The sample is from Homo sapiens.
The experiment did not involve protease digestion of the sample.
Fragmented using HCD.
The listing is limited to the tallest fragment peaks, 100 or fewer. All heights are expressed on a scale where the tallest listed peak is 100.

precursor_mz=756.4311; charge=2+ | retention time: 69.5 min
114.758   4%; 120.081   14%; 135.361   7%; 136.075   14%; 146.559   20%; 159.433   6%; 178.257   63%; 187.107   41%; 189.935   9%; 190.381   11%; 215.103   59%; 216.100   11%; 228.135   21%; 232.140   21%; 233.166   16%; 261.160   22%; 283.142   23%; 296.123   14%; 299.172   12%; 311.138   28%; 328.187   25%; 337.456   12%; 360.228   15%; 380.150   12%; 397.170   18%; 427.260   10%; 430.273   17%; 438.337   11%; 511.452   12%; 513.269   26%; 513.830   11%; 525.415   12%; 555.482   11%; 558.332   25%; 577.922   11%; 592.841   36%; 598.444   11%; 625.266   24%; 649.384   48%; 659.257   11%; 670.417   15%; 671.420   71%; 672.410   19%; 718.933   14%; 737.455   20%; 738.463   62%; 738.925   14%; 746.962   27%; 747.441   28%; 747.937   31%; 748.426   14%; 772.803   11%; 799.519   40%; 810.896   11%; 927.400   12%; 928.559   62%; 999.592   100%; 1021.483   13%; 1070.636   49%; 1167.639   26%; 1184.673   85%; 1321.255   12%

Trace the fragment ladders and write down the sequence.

At charge 2+, a precursor m/z of 756.4311 gives a neutral mass of 1510.848 Da.

Series: y; read from: C-terminus; start: water plus a proton (19.018):
y2 232.140: +213.122 = perhaps G + R, or N + V (order unknown)
y4 430.273: +198.133 = tentatively V + V
y5 558.332: +128.059 = Q
y6 671.420: +113.088 = L/I
y7 799.519: +128.099 = K
y8 928.559: +129.040 = E
y9 999.592: +71.033 = A
y10 1070.636: +71.044 = A
y11 1184.673: +114.037 = N
Final y -> MH+: 327.18 = a gap (residues unknown)

For the b series, read from the N-terminus and start from a proton (1.007):
b2 215.103: +214.096 = perhaps D + V (order unknown)
b3 328.187: +113.084 = L/I
b5 513.269: +185.082 = perhaps A + N, or G + Q (order unknown)

What the steps support is [gap 214.096]LNAAEKLQ[gap 198.133][gap 213.122]; they leave the rest open. L is written for L/I.

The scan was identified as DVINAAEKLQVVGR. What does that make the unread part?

The gap of 214.096 is DV, calculated 214.095.
The gap of 198.133 is VV, calculated 198.137.
The gap of 213.122 is GR, calculated 213.123.
Its calculated mass is 1510.847 Da, and the precursor gives 1510.848.

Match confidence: firm
Fragment matches:
| m/z | ion |
|---|---|
| 999.592 | y9 |
| 1184.673 | y11 |
| 671.420 | y6 |
| 928.559 | y8 |
| 215.103 | b2 |
| 1070.636 | y10 |
| 649.384 | y12^2+ |
| 187.107 | a2 |
| 799.519 | y7 |
| 592.841 | y11^2+ |
| 513.269 | b5 |
| 1167.639 | y11-17 |
| 328.187 | b3 |
| 558.332 | y5 |
| 228.135 | internal IN |
| 232.140 | y2 |
| 430.273 | y4 |
| 299.172 | internal INA |